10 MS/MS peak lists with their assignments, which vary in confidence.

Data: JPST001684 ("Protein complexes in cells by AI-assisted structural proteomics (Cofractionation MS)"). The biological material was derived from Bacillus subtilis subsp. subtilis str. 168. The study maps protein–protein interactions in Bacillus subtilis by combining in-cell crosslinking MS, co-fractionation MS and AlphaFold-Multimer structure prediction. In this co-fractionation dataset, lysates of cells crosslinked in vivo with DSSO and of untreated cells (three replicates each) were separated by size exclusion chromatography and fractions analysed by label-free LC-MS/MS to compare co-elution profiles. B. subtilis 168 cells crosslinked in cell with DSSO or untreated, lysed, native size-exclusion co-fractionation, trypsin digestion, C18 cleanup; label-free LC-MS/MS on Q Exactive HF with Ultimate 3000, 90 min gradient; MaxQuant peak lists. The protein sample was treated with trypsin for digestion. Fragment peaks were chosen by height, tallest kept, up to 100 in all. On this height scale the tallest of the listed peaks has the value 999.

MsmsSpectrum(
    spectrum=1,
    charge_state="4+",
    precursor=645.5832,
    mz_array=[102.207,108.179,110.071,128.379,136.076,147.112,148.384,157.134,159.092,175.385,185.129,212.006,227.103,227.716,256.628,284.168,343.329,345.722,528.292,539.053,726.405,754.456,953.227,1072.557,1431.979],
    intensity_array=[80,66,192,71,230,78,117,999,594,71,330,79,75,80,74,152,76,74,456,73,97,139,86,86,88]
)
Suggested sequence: AIVYENGPHVTTPEWMLLPFHK (prob. 60%); else none of these (prob. 40%)
Annotated peaks: 110.07 immonium H, 136.08 immonium Y, 147.11 y1, 157.13 a2, 159.09 immonium W, 185.13 b2, 227.10 internal-PE, 284.17 y2, 528.29 y4, 754.46 y6

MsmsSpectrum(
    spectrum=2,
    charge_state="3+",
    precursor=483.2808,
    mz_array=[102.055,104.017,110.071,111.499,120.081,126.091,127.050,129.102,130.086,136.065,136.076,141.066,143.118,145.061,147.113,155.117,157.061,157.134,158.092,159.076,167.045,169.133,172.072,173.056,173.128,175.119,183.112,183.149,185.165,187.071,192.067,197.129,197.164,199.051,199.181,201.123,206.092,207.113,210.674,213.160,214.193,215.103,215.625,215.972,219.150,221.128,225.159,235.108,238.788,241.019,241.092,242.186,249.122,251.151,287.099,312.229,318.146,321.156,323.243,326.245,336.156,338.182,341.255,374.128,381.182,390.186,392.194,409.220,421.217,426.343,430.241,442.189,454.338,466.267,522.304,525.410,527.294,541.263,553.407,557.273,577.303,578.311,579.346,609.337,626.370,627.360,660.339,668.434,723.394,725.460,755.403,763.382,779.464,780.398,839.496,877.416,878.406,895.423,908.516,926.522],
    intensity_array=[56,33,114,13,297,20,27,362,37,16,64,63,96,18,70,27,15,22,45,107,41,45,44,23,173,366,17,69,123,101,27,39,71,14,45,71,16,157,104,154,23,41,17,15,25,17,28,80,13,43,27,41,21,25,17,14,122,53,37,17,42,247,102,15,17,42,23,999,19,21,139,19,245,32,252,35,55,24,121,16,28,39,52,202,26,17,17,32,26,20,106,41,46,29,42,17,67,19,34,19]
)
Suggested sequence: KLVLVDGNSLAYR (prob. 99%)
Explained intensity: 57%
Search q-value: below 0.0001
Taxon: Bacillus subtilis
Annotated peaks: 136.08 immonium Y, 145.06 internal-DG-CO, 158.09 y1-NH3, 172.07 internal-GN, 173.06 internal-DG, 173.13 internal-SL-CO, 175.12 y1, 183.11 internal-SL-H2O, 185.17 internal-LV-CO, 201.12 internal-SL, 207.11 internal-AY-CO, 213.16 internal-LV, 214.19 a2, 215.10 internal-VD, 225.16 b2-NH3, 235.11 internal-AY, 242.19 b2, 287.10 internal-DGN, 312.23 internal-VLV, 321.16 y2-NH3, 323.24 b3-H2O, 326.25 internal-LVL, 338.18 y2, 341.26 b3, 374.13 internal-DGNS, 392.19 y3-NH3, 409.22 y3, 426.34 a4, 454.34 b4, 522.30 y4, 525.41 a5, 553.41 b5, 609.34 y5, 668.43 b6, 725.46 b7, 780.40 y7, 839.50 b8, 877.42 y8-H2O, 878.41 y8-NH3, 895.42 y8, 908.52 b9-H2O, 926.52 b9

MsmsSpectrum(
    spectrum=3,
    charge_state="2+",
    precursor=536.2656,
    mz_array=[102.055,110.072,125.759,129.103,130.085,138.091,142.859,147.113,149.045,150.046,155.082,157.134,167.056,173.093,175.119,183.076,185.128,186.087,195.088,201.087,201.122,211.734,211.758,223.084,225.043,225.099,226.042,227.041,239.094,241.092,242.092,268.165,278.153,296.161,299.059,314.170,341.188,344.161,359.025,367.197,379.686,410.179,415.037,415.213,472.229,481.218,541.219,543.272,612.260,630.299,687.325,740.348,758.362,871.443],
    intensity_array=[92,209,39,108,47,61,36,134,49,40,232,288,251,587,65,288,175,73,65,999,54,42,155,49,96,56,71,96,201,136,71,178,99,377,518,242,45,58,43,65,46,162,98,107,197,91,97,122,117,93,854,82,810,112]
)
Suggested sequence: EALAGSAGHMK (prob. 99%)
Explained intensity: 66%
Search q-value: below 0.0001
Taxon: Bacillus subtilis
Annotated peaks: 102.06 a1, 110.07 immonium H, 129.10 y1-H2O, 130.09 y1-NH3, 147.11 y1, 157.13 internal-AL-CO, 173.09 a2, 183.08 b2-H2O, 185.13 internal-AL, 195.09 internal-GH, 201.09 b2, 278.15 y2, 296.16 b3-H2O, 314.17 b3, 344.16 y7++, 367.20 b4-H2O, 379.69 y8++, 415.21 y3, 472.23 y4, 543.27 y5, 630.30 y6, 687.33 y7, 740.35 y8-H2O, 758.36 y8, 871.44 y9

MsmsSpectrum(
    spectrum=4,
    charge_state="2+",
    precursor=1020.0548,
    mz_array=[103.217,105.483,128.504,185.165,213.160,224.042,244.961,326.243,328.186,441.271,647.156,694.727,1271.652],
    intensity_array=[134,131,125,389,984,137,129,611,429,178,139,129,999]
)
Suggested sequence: VLLVDIDPQGNATSGLGIEK (prob. 60%); else none of these (prob. 40%)
Annotated peaks: 185.17 a2, 213.16 b2, 326.24 b3, 328.19 internal-LVD, 441.27 internal-LLVD, 1271.65 y13

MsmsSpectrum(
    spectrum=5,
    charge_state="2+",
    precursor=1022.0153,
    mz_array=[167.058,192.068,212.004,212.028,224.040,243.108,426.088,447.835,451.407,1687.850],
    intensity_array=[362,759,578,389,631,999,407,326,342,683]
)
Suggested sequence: QNLPTIDQTSEEALAGVEK (prob. 60%); else none of these (prob. 40%)
Annotated peaks: 243.11 b2, 1687.85 y16

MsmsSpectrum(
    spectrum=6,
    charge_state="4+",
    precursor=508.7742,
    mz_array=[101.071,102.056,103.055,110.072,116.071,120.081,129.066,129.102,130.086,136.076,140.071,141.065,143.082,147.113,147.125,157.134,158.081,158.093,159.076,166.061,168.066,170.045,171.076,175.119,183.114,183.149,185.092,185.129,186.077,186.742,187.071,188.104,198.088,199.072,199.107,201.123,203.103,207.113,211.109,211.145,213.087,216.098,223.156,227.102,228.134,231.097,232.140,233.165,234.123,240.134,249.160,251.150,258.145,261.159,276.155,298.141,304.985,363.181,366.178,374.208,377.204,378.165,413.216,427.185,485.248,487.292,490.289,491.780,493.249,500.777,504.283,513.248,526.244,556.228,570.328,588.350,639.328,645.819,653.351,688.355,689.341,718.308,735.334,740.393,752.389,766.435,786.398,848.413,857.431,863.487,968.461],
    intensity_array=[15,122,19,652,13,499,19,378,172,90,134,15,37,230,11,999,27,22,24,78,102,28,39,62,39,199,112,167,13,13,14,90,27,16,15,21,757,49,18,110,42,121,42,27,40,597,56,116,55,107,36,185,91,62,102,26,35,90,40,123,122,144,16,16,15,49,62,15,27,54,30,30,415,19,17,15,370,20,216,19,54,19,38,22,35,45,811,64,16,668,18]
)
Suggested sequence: ALNTEKFDIHPIYITEK (prob. 99%)
Explained intensity: 45%
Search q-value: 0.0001
Annotated peaks: 102.06 immonium E, 110.07 immonium H, 120.08 immonium F, 129.10 y1-H2O, 130.09 y1-NH3, 136.08 immonium Y, 147.11 y1, 157.13 a2, 185.13 b2, 258.15 y2-H2O, 276.16 y2, 366.18 internal-DIH, 374.21 internal-PIY, 377.20 y3, 487.29 internal-PIYI, 490.29 y4, 500.78 y8++, 504.28 internal-KFDI, 513.25 internal-FDIH, 653.35 y5, 766.44 y6, 863.49 y7

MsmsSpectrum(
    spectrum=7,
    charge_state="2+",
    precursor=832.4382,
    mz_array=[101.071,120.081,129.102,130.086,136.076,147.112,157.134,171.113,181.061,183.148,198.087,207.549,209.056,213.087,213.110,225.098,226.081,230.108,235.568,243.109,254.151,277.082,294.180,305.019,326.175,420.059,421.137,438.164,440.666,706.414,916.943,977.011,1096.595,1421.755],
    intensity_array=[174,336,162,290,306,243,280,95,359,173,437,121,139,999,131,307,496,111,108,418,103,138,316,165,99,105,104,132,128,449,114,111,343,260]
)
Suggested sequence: QNPDINYIGIELFK (prob. 90%)
Explained intensity: 65%
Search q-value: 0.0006
Taxon: Bacillus subtilis
Annotated peaks: 101.07 a1, 120.08 immonium F, 129.10 y1-H2O, 130.09 y1-NH3, 136.08 immonium Y, 147.11 y1, 171.11 internal-IG, 213.09 internal-PD, 225.10 b2-H2O, 226.08 b2-NH3, 243.11 b2, 294.18 y2, 438.16 b4-NH3, 706.41 y6, 1096.60 y9, 1421.76 y12

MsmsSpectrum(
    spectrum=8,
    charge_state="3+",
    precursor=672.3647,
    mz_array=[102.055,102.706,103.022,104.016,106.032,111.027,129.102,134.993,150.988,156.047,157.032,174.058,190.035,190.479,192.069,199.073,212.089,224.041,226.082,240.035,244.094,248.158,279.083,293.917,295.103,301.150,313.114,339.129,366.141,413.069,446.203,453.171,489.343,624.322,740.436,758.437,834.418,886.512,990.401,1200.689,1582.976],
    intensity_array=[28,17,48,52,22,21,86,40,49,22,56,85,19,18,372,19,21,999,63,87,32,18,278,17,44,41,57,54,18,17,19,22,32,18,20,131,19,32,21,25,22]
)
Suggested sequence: ENSASVNLSNLKPGDKLTK (prob. 90%)
Explained intensity: 17%
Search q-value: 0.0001
Taxon: Bacillus subtilis
Annotated peaks: 102.06 a1, 129.10 y1-H2O, 226.08 b2-H2O, 244.09 b2, 248.16 y2, 313.11 b3-H2O, 489.34 y4, 740.44 y7-H2O, 758.44 y7, 886.51 y17++, 1200.69 y11

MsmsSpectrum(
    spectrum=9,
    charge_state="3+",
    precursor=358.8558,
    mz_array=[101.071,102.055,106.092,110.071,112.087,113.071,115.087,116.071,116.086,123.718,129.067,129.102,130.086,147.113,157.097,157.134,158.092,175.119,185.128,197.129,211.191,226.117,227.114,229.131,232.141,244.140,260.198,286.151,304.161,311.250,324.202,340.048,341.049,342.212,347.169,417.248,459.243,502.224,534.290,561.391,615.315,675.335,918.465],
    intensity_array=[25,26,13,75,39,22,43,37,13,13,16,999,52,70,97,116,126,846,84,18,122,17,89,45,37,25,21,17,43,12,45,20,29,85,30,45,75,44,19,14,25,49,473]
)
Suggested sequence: KQGVSDLDGR (prob. 90%)
Explained intensity: 27%
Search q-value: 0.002
Taxon: Bacillus subtilis
Annotated peaks: 101.07 immonium Q, 112.09 immonium R-NH3, 158.09 y1-NH3, 175.12 y1, 232.14 y2, 347.17 y3, 615.32 b6

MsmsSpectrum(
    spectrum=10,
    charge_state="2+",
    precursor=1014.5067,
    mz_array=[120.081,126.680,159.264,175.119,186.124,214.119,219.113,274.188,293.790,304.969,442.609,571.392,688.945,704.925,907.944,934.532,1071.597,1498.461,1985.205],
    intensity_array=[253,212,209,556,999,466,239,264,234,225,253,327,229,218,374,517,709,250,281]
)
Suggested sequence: NVADAEDELHTFDALLVR (prob. 90%)
Explained intensity: 66%
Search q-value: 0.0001
Taxon: Bacillus subtilis
Annotated peaks: 120.08 immonium F, 175.12 y1, 186.12 a2, 214.12 b2, 274.19 y2, 571.39 y5, 907.94 y16++, 934.53 y8, 1071.60 y9